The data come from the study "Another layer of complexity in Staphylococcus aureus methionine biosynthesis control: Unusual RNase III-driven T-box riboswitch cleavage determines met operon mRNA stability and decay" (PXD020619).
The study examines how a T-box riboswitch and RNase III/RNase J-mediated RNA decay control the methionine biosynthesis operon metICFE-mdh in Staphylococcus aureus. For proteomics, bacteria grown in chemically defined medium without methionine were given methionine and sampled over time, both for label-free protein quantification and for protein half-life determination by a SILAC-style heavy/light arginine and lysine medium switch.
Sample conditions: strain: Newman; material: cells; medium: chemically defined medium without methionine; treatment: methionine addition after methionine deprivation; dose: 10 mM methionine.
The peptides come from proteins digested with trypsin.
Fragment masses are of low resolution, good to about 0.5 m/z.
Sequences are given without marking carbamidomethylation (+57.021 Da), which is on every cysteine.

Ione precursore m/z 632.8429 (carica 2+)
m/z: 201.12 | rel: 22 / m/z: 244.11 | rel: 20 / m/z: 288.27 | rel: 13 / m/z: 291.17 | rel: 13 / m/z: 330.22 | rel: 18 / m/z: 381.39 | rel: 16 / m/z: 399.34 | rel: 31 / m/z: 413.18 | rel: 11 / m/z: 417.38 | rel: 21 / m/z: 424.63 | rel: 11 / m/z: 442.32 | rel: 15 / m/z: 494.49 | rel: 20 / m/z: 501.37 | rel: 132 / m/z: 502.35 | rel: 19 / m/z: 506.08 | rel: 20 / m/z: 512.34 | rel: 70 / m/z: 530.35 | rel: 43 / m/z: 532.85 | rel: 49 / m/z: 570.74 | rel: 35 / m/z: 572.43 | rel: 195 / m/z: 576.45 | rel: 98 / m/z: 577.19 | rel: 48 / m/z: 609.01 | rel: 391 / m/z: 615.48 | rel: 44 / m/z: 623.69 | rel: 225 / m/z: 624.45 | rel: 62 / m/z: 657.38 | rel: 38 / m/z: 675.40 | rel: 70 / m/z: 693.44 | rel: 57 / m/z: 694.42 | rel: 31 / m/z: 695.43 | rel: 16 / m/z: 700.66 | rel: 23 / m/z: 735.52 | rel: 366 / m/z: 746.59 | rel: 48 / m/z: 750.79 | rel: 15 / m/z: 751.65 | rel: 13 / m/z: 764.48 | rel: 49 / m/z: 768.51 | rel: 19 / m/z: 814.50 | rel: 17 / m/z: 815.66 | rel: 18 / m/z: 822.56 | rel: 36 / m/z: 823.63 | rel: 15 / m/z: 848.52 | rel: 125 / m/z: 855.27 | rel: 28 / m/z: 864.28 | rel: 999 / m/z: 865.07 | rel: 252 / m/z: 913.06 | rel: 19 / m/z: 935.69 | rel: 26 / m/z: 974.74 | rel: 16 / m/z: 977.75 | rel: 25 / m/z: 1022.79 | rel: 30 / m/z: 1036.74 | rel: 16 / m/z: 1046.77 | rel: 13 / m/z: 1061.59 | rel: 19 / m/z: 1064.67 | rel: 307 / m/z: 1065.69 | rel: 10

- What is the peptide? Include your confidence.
  1. TVSELYAPISGK, 99%

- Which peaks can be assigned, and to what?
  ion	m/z
b2	201.12
b4-H2O	399.34
b4	417.38
y5	501.37
b5-H2O	512.34
b5	530.35
y10(2+)	532.85
y6	572.43
precursor-H2O(2+)	623.69
b6-H2O	675.40
b6	693.44
b6 M+1	694.42
y7	735.52
b7-H2O	746.59
b7	764.48
y8	848.52
y9	977.75
b10	1061.59
y10	1064.67
y10 M+1	1065.69

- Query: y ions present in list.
  y5, y6, y7, y8, y9 and y10.

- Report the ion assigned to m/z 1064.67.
  m/z 1064.67 corresponds to y10, i.e. the last 10 residues (SELYAPISGK), charge 1+.